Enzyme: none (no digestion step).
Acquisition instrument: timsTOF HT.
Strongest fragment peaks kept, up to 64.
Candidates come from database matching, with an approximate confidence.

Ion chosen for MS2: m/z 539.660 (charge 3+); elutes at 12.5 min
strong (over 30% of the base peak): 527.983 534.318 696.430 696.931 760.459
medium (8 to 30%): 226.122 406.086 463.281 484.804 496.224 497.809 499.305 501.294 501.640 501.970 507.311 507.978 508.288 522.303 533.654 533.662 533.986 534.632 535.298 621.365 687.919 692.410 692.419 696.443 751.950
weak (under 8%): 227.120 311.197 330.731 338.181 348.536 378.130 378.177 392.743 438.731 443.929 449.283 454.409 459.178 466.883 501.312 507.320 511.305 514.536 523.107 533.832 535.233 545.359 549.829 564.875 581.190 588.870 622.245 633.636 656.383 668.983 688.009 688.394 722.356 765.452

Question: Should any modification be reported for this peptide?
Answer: None to report.

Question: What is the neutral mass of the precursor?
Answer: The m/z less the proton mass (1.00728), all multiplied by 3, is 1615.958 Da.

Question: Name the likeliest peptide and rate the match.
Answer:
1. PQSKSRKIAILGYR (confidence 0.99)

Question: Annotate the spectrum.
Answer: 760.459: y_13++ | 696.931: y_12++ isotope | 696.430: y_12++ | 534.318: p-NH3+++ isotope | 533.986: p-NH3+++ | 692.410: y_6 | 508.288: y_4 | 751.950: y_13-NH3++ | 507.311: y_13+++ | 533.654: p-H2O+++ | 621.365: y_5 | 687.919: y_12-NH3++ | 463.281: b_8++ | 226.122: b_2 | 378.177: y_3-NH3 | 588.870: y_10++ | 338.181: y_2